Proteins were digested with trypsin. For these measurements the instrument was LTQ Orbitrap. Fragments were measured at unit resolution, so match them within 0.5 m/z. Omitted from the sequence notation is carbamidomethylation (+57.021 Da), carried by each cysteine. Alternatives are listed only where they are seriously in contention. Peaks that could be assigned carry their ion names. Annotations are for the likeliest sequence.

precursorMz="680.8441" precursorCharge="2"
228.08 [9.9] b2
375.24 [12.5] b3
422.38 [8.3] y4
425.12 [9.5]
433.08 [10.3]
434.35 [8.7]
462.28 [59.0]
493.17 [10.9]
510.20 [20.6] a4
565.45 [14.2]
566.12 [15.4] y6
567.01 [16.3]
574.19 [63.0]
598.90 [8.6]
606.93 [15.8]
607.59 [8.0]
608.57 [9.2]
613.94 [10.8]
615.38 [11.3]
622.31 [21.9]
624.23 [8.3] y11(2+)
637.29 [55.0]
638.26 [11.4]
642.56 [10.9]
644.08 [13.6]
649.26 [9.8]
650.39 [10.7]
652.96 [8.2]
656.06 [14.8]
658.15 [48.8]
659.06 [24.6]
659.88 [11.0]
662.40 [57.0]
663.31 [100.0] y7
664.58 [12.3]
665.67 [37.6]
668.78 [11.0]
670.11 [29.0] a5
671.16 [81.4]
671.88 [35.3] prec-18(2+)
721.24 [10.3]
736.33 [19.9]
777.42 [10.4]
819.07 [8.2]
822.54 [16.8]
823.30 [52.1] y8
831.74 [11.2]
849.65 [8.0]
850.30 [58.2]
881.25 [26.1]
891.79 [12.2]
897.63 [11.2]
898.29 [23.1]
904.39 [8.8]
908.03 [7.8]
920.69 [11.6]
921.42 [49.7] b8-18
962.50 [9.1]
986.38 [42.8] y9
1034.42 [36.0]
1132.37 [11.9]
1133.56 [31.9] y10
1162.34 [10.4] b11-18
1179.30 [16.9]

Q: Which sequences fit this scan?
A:
  INFYCPGSALGR[Label:13C(6)] (prob. 99%)